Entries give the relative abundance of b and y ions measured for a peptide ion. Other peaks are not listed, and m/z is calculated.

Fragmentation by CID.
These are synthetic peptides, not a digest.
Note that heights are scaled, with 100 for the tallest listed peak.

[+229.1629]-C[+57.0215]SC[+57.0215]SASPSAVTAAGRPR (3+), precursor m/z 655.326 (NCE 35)
272.172	15	y2
278.669	4	y5^2
314.188	4	y6^2
364.712	8	y7^2
390.201	16	b1
414.246	11	y8^2
428.273	4	y3
449.764	14	y9^2
477.233	16	b2
485.294	24	y4
541.807	52	y11^2
556.331	26	y5
585.323	16	y12^2
620.841	15	y13^2
627.369	54	y6
637.264	65	b3
664.357	8	y14^2
724.296	18	b4
728.416	47	y7
744.373	13	y15^2
787.889	35	y16^2
795.333	43	b5
827.485	15	y8
846.903	46	b15^2
882.365	100	b6
895.430	26	b16^2
898.522	7	y9
985.554	7	y10
1066.449	13	b8
1082.607	9	y11
1137.487	15	b9
1236.555	6	b10
1337.603	2	b11
1408.640	2	b12

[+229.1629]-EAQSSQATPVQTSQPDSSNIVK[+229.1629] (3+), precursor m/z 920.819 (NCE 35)
351.739	2	y4^2
359.213	5	b1
376.276	10	y1
430.250	4	b2
475.344	27	y2
496.285	1	y7^2
544.811	52	y8^2
558.308	2	b3
588.428	8	y3
608.840	4	y9^2
645.341	4	b4
652.356	2	y10^2
702.471	13	y4
702.880	6	y11^2
732.373	2	b5
789.503	10	y5
816.444	6	y13^2
860.431	8	b6
864.970	47	y14^2
876.535	12	y6
931.468	18	b7
951.013	4	y16^2
1015.042	5	y17^2
1032.516	100	b8
1058.558	1	y18^2
1088.615	86	y8
1102.074	4	y19^2
1201.622	8	y21^2
1216.673	8	y9
1228.637	17	b10
1303.706	13	y10
1356.696	11	b11
1404.753	4	y11
1457.743	2	b12
1544.775	2	b13
1631.880	2	y13
1672.834	16	b14
1728.933	10	y14

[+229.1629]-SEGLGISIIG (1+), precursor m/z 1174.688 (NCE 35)
446.245	31	b2
503.266	27	b3
616.350	52	b4
672.429	5	y7
673.372	87	b5
729.451	1	y8
786.456	100	b6
858.493	3	y9
873.488	70	b7
986.572	68	b8
1099.656	31	b9

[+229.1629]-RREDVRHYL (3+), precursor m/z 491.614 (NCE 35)
193.639	1	b1^2
271.690	92	b2^2
295.165	5	y2
336.211	12	b3^2
344.200	19	y5^2
386.271	6	b1
393.725	100	b4^2
401.714	2	y6^2
432.224	11	y3
443.259	11	b5^2
466.235	7	y7^2
521.309	12	b6^2
542.372	3	b2
544.286	9	y8^2
588.325	2	y4
589.839	4	b7^2
671.415	10	b3
687.394	53	y5
786.442	2	b4
802.421	9	y6
931.463	9	y7

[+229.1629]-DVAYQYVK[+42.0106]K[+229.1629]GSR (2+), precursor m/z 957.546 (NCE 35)
319.172	3	y3
345.197	16	b1
444.266	13	b2
473.306	3	y6^2
515.303	18	b3
618.867	2	y8^2
676.430	9	y4
678.366	12	b4
700.398	4	y9^2
735.917	4	y10^2
785.451	100	y11^2
798.464	9	b9^2
806.425	19	b5
826.974	3	b10^2
846.536	17	y5
870.490	8	b11^2
945.604	9	y6
969.488	8	b6
1068.556	12	b7
1108.668	17	y7
1236.726	14	y8
1238.662	5	b8
1399.790	15	y9
1470.827	15	y10
1569.895	10	y11
1595.920	4	b9
1739.973	5	b11